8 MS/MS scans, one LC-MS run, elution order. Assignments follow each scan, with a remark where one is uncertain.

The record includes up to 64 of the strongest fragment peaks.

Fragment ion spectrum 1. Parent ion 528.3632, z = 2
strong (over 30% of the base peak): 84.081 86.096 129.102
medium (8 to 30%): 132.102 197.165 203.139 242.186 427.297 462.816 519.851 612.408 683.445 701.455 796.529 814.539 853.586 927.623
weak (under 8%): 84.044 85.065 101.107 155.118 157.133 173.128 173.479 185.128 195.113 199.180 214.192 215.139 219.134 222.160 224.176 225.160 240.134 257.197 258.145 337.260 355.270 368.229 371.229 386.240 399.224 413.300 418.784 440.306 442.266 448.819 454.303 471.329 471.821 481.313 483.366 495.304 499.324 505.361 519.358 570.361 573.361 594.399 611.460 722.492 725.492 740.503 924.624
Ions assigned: 132.102 [y1]; 203.139 [y2]; 573.361 [y5]; 701.455 [y6]; 814.539 [y7]; 927.623 [y8]; 242.186 [b2]; 355.270 [b3]; 483.366 [b4]; 611.460 [b5]; 740.503 [b6]; 853.586 [b7]; 427.297 [b7++]; 924.624 [b8]; 462.816 [b8++]; 185.128 [y2-H2O]; 683.445 [y6-H2O]; 796.529 [y7-H2O]; 224.176 [b2-H2O]; 225.160 [b2-NH3]; 337.260 [b3-H2O]; 722.492 [b6-H2O]; 418.784 [b7-NH3++]; 454.303 [b8-NH3++]; 101.107 [a1]; 214.192 [a2]; 519.358 [p-H2O++]; 519.851 [p-NH3++]; 240.134 [internal KE-H2O]; 257.197 [internal KK]; 258.145 [internal KE]; 368.229 [internal KKE-H2O]; 371.229 [internal KEI]; 386.240 [internal KKE]; 442.266 [internal KEIA]; 499.324 [internal LKKE]; 84.044 [imm. E-H2O]; 84.081 [imm. K-NH3]; 86.096 [imm. L/I]
Suggested sequence: KLLKKEIAL, firm, 99%
Modifications: none | Cleavages seen: 8 of 8 | Protein's organism: Homo sapiens | Observed mass: 1054.712 Da

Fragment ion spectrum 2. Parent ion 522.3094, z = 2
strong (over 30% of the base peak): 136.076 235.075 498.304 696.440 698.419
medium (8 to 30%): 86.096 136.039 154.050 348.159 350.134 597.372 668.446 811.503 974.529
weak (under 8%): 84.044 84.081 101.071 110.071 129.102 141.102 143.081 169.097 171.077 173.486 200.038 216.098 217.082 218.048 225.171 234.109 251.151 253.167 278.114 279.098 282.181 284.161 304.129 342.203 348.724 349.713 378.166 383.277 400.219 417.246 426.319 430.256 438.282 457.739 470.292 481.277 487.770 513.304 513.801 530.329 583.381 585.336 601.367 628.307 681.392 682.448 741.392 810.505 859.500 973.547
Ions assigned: 234.109 [y2]; 470.292 [b4]; 583.381 [b5]; 682.448 [b6]; 810.505 [b7]; 216.098 [y2-H2O]; 217.082 [y2-NH3]; 513.304 [p-H2O++]; 513.801 [p-NH3++]; 84.044 [imm. Q-NH3]; 84.081 [imm. K-NH3]; 86.096 [imm. L/I]; 101.071 [imm. Q]
Suggested sequence: KLLDLVQQS, fair, 70%
Observed mass: 1042.604 Da
Apparently also in the isolation window: SM[+15.9949]IPALREL (2+, m/z 523.29): 235.075 [b2]; 348.159 [b3]; 417.246 [y3]; 530.329 [y4]; 601.367 [y5]; 698.419 [y6]; 811.503 [y7]

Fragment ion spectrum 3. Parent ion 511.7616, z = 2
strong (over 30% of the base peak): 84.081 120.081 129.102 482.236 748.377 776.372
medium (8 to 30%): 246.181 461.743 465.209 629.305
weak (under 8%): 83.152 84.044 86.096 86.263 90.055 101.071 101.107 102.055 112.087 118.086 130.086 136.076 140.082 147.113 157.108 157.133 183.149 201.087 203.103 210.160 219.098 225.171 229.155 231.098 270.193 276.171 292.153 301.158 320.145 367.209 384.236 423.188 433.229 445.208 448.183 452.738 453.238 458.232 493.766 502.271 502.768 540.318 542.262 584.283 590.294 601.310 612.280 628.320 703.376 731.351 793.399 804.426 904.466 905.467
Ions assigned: 90.055 [y1]; 219.098 [y2]; 320.145 [y3]; 433.229 [y4]; 590.294 [b5]; 703.376 [b6]; 804.426 [b7]; 201.087 [y2-H2O]; 157.133 [a2]; 84.044 [imm. E-H2O]; 86.096 [imm. L/I]; 101.071 [imm. Q]; 102.055 [imm. E]; 136.076 [imm. Y]
Suggested sequence: ALQNYLTEA, fair, 80%; or GVAYQALTEA, speculative, 10%
Another sequence also explains some of the peaks.
Observed mass: 1021.509 Da

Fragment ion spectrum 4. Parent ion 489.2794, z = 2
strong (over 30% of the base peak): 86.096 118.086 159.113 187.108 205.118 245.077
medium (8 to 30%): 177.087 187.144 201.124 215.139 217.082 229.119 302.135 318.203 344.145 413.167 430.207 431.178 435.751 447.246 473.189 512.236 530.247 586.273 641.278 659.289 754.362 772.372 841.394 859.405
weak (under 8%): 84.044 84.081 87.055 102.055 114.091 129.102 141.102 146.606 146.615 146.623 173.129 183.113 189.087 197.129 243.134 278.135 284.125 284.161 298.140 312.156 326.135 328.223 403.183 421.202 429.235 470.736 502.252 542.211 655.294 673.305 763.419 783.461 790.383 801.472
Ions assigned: 177.087 [y2]; 278.135 [y3]; 763.419 [y8]; 215.139 [b2]; 328.223 [b3]; 801.472 [b8]; 197.129 [b2-H2O]; 783.461 [b8-H2O]; 187.144 [a2]; 86.096 [imm. L/I]
Suggested sequence: TLIATSLTSA, good, 90%
Modifications: none | Cleavages seen: 4 of 9 | Protein's organism: Homo sapiens | Observed mass: 976.544 Da

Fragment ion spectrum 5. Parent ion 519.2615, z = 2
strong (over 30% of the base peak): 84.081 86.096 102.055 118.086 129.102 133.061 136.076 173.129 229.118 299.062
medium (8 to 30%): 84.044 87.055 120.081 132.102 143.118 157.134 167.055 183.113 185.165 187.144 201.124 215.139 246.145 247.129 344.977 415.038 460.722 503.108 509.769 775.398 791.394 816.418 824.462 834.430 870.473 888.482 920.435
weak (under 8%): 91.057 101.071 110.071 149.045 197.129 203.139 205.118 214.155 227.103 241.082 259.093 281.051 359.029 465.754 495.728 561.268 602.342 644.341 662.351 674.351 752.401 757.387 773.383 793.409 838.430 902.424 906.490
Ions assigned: 118.086 [y1]; 247.129 [y2]; 662.351 [b6]; 791.394 [b7]; 920.435 [b8]; 229.118 [y2-H2O]; 644.341 [b6-H2O]; 773.383 [b7-H2O]; 902.424 [b8-H2O]; 101.071 [a1]; 214.155 [a2]; 84.044 [imm. E-H2O]; 86.096 [imm. L/I]; 102.055 [imm. E]; 136.076 [imm. Y]
Suggested sequence: QLYGSLEEV, fair, 80%; or FAVVGSTEEV, speculative, 5%
Another sequence also explains some of the peaks.
Observed mass: 1036.508 Da

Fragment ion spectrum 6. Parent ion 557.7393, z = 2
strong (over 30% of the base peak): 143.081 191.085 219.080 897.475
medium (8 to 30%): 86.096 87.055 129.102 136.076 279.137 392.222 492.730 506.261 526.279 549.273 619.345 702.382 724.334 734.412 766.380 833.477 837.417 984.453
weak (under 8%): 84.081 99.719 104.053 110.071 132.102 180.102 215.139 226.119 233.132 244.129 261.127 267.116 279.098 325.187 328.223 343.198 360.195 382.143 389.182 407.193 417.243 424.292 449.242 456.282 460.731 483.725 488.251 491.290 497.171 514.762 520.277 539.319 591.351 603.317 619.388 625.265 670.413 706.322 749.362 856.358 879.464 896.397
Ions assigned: 132.102 [y1]; 749.362 [y6]; 896.397 [y7]; 219.080 [b2]; 191.085 [a2]; 86.096 [imm. L/I]; 104.053 [imm. M]; 110.071 [imm. H]
Suggested sequence: SMM[+15.9949]GFFHEL, good, 85%
Modifications: oxidation on M3 | Cleavages seen: 3 of 8 | Protein's organism: Homo sapiens | Observed mass: 1113.464 Da
Apparently also in the isolation window: SMYDKVLM[+15.9949]L (2+, m/z 558.28): 279.137 [y2]; 382.143 [b3]; 392.222 [y3]; 491.290 [y4]; 497.171 [b4]; 619.388 [y5]; 625.265 [b5]; 724.334 [b6]; 734.412 [y6]; 837.417 [b7]; 897.475 [y7]; 984.453 [b8]

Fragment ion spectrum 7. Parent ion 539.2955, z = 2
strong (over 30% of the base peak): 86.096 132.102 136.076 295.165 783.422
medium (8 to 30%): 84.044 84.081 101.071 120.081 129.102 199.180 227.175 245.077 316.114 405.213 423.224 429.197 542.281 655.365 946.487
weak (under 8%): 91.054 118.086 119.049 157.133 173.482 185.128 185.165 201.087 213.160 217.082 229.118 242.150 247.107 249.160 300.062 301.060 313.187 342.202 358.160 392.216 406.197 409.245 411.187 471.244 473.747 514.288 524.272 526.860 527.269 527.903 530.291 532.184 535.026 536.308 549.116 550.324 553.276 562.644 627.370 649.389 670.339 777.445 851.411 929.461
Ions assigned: 132.102 [y1]; 295.165 [y2]; 423.224 [y3]; 536.308 [y4]; 851.411 [y7]; 227.175 [b2]; 342.202 [b3]; 471.244 [b4]; 542.281 [b5]; 655.365 [b6]; 783.422 [b7]; 946.487 [b8]; 405.213 [y3-H2O]; 406.197 [y3-NH3]; 524.272 [b5-H2O]; 929.461 [b8-NH3]; 199.180 [a2]; 514.288 [a5]; 627.370 [a6]; 530.291 [p-H2O++]; 157.133 [internal AI-CO]; 185.128 [internal AI]; 201.087 [internal EA]; 217.082 [internal DE-CO]; 229.118 [internal LD]; 242.150 [internal IQ]; 245.077 [internal DE]; 313.187 [internal AIQ]; 316.114 [internal DEA]; 358.160 [internal LDE]; 429.197 [internal LDEA]; 84.044 [imm. E-H2O]; 86.096 [imm. L/I]; 101.071 [imm. Q]; 136.076 [imm. Y]
Suggested sequence: LLDEAIQYL, firm, 99%
Modifications: none | Cleavages seen: 7 of 8 | Protein's organism: Homo sapiens | Observed mass: 1076.576 Da

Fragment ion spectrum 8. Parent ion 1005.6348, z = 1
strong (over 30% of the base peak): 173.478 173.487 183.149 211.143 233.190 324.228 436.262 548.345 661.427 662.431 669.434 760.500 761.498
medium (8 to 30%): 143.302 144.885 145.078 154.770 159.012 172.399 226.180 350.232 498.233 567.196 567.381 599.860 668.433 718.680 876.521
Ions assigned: 668.433 [y6]; 548.345 [b5]; 661.427 [b6]; 760.500 [b7]
Suggested sequence: [-17.0265]-QLLPLIVNL, good, 90%
Modifications: cyclisation to pyroglutamate on the N-terminus | Cleavages seen: 4 of 8 | Observed mass: 1004.628 Da

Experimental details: Derived from Homo sapiens. Sample conditions: run type: fraction series; strain: SK-N-MC expressing HLA-A*02:01; material: cells; health: Ewing sarcoma; treatment: interferon gamma; dose: 100 IU/mL; time: 24 h; extract: HLA class I peptides (bb7.2 immunoprecipitation); fraction: 9. Protease treatment was omitted before the peptides were measured. Instrument: Orbitrap Fusion; fragmentation: HCD.